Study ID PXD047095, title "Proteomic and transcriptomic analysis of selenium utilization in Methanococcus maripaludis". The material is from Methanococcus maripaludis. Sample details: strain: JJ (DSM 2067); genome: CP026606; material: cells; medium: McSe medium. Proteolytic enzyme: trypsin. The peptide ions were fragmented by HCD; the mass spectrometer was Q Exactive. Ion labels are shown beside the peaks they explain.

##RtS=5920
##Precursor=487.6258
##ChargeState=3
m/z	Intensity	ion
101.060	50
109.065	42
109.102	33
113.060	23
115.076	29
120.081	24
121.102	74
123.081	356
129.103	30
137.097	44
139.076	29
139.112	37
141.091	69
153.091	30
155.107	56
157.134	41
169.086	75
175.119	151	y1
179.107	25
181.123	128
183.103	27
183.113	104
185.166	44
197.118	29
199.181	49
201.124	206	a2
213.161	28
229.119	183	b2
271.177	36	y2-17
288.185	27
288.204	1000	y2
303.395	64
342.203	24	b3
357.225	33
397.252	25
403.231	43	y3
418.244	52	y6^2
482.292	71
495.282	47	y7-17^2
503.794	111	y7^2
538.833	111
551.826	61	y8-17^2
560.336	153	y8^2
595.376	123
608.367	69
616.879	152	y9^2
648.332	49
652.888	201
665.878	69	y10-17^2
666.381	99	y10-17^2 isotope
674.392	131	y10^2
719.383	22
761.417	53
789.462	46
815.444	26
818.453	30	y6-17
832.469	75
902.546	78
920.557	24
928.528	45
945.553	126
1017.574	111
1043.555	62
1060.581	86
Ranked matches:
  LDILK[+43.0058]YLRDLR [0.45]
  LDILK[+43.0058]YIRDLR [0.45]
The sequence fits with Ile and with Leu.
Precursor neutral mass: 1459.856 Da